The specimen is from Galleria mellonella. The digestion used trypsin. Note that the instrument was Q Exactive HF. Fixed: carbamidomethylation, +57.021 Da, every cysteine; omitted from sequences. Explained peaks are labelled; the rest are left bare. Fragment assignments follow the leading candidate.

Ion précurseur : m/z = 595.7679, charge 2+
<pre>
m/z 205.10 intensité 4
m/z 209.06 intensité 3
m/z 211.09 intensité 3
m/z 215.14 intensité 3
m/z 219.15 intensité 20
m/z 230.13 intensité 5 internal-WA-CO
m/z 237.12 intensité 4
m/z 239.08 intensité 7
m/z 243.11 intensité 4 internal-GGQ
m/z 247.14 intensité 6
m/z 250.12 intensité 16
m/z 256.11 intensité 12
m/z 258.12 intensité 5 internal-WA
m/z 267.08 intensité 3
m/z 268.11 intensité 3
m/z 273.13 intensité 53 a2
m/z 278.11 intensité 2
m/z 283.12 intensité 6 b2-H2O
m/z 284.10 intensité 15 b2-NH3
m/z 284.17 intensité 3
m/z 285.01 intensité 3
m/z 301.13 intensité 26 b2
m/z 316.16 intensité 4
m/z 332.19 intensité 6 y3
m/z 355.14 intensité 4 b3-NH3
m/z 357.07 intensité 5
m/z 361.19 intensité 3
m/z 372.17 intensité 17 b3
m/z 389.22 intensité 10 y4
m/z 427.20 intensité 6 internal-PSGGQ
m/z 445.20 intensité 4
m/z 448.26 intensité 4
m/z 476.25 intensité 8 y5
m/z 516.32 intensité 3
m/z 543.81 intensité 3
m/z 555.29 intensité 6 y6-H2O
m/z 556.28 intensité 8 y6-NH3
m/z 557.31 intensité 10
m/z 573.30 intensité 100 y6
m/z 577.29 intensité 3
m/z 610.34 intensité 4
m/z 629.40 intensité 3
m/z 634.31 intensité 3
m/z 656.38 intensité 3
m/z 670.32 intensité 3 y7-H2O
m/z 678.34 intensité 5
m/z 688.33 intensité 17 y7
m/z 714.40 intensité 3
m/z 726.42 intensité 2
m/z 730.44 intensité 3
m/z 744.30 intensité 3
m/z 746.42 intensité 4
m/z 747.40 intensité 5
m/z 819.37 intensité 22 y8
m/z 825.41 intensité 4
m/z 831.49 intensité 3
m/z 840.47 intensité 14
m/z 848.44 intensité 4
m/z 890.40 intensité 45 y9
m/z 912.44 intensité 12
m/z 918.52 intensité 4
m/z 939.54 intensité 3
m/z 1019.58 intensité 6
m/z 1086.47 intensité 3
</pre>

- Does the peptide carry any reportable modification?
  No, nothing to report.

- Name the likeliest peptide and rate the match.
  - NWAMDPSGGQK (very high)

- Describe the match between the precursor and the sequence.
  Against the calculated m/z of 595.7666, the error is +2.2 ppm.

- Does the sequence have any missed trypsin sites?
  No, none.

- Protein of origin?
  Basic juvenile hormone-suppressible protein 1 (LOC113509921, A0A6J1WF64), residues 595 to 605 (shared; other genes: 1).

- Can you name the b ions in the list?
  b2 and b3.